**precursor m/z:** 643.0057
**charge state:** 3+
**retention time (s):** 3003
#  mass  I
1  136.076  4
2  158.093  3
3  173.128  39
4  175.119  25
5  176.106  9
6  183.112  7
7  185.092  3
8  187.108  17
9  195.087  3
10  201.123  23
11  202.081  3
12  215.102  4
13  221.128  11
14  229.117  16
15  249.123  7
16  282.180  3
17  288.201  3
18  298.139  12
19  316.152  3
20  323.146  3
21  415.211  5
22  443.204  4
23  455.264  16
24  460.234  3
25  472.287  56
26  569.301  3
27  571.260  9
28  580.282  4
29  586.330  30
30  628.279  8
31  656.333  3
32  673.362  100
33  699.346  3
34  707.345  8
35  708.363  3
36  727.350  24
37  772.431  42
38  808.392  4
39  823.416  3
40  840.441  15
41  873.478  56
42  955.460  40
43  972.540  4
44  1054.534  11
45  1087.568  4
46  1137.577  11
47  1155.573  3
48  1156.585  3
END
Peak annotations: 158.093 (y1-NH3), 173.128 (internal VT-CO), 175.119 (y1), 183.112 (internal VT-H2O), 185.092 (internal PS), 187.108 (internal VS), 195.087 (internal GH), 201.123 (internal VT), 202.081 (internal SN), 215.102 (internal DV), 221.128 (a2), 229.117 (internal LD), 249.123 (b2), 288.201 (y2), 298.139 (internal DVT-H2O), 316.152 (internal DVT), 323.146 (internal GHQ), 415.211 (a4), 443.204 (b4), 455.264 (y4-NH3), 472.287 (y4), 569.301 (y5-NH3), 571.260 (b5), 586.330 (y5), 628.279 (b6), 656.333 (y6-NH3), 673.362 (y6), 727.350 (b7), 772.431 (y7), 823.416 (b8-NH3), 840.441 (b8), 873.478 (y8), 955.460 (b9), 972.540 (y9), 1054.534 (b10), 1087.568 (y10), 1137.577 (b11-H2O), 1155.573 (b11), 1156.585 (b11 iso1)
Proposed sequence: FTGHQGVLDVTVSNPSIR
Match confidence: confident, 99%
Modifications: none; Formula: C84H135N25O27; Calculated mass: 1925.9959 Da; Precursor mass error: -0.3 ppm; Share of listed intensity explained: 94%; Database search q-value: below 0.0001; Measured neutral mass: 1925.995 Da; Residues whose order the peaks leave open: F1-T2, G3-H4, P15-S16

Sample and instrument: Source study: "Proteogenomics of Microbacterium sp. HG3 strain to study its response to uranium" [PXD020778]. The analysed material came from Microbacterium sp. The sample: strain: HG3. Proteolysis: trypsin. Acquisition instrument: Q Exactive HF.